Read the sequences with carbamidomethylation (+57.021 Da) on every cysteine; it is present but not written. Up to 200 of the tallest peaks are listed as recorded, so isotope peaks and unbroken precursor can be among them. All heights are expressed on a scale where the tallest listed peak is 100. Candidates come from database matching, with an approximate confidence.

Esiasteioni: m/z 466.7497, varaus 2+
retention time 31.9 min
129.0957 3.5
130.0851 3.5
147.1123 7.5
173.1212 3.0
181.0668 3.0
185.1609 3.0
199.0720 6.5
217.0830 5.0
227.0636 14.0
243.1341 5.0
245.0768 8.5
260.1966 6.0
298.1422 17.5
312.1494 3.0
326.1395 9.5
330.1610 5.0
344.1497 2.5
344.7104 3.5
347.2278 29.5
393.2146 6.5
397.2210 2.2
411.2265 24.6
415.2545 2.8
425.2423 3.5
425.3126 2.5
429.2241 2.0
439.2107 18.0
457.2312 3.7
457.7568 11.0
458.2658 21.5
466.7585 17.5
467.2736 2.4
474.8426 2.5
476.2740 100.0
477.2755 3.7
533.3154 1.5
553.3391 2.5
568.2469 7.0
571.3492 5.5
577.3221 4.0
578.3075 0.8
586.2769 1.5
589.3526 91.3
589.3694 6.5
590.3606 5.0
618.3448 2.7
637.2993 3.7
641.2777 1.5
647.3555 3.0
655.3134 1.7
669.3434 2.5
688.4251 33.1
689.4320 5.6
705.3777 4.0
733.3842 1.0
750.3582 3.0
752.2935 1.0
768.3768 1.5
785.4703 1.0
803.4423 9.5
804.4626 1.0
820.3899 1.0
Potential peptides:
* EDVIESIK (0.99)
Molecular formula: C40H69N9O16
Mass error: -1.5 ppm
Intensity explained: 70%
Bond coverage: 7 of 7
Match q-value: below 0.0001
Source protein: Low-density lipoprotein receptor-related protein 2 (Lrp2, A2ARV4)
Organism: Mus musculus
Order taken from the database: none
Identified fragments:
m/z 476.2740: y4
m/z 589.3526: y5
m/z 688.4251: y6
m/z 347.2278: y3
m/z 458.2658: y4-H2O
m/z 439.2107: b4-H2O
m/z 227.0636: b2-H2O
m/z 803.4423: y7
m/z 326.1395: b3-H2O
m/z 245.0768: b2
m/z 147.1123: y1
m/z 260.1966: y2
m/z 689.4320: y6 isotope
m/z 571.3492: y5-H2O
m/z 590.3606: y5 isotope
m/z 217.0830: a2
m/z 243.1341: int(IE)
m/z 477.2755: y4 isotope
m/z 457.2312: b4
m/z 130.0851: y1-NH3
m/z 344.7104: y6++
m/z 344.1497: b3
m/z 586.2769: b5
m/z 768.3768: b7-H2O

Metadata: The sample comes from Mus musculus. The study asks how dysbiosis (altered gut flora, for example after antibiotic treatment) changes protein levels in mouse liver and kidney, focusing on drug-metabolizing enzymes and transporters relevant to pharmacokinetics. Protease for the digest: trypsin. Which instrument? TripleTOF 5600.